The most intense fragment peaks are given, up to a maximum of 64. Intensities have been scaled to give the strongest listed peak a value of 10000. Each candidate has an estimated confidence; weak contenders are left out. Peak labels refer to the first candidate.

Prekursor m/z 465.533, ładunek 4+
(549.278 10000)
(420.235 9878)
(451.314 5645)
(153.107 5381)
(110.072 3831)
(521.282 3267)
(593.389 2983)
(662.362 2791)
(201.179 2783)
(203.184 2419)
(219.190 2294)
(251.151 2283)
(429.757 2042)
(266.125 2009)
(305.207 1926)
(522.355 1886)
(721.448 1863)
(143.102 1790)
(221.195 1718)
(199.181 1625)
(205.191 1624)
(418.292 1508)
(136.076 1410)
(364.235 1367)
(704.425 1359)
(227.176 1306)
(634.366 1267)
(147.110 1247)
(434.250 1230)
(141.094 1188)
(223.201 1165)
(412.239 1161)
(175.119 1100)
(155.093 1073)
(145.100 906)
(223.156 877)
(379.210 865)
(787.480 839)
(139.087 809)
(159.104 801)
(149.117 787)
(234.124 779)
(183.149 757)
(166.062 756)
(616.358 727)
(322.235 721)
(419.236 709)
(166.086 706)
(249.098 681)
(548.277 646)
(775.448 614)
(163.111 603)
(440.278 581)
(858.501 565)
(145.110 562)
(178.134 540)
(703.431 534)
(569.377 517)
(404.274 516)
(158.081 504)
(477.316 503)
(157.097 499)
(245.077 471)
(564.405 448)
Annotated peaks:
ion	m/z
y1 +K(+304.21)	451.314
y2 +A	522.355
y3 +A	593.389
y4 +Q	721.448
y5 +H	858.501
y5^2+	429.757
b1 +(+304.21)-D	420.235
b2 +E	549.278
b3 +I	662.362
b4 +L	775.448
y4-17	704.425
a2	521.282
a3	634.366
IL-28 internal	199.181
LH-28 internal	223.156
IL internal	227.176
LH internal	251.151
HQ internal	266.125
LLH internal	364.235
LLLH internal	477.316
imm. H	110.072
Top hit: (+304.21)-DEILLLHQAAK(+304.21) 99%
Formula: C70[13C]14H143N21[15N]2O23; Explained intensity: 55%; Bond coverage: 9 of 10; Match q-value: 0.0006; Neutral mass: 1858.103 Da; Stretches of unproven order: none

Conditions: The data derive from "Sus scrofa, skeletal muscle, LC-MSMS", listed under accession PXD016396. Species of origin: Sus scrofa domesticus. Conditions of this sample: run type: fraction series; strain: Duroc x Landrace x Large White crossbred; material: longissimus dorsi skeletal muscle; multiplexed diets: control (1.31% lysine), lysine deficiency (0.83% lysine), lysine rescue, pooled reference; fraction: 14. Proteolysis was carried out with trypsin. Spectra were recorded on Orbitrap Fusion using HCD fragmentation.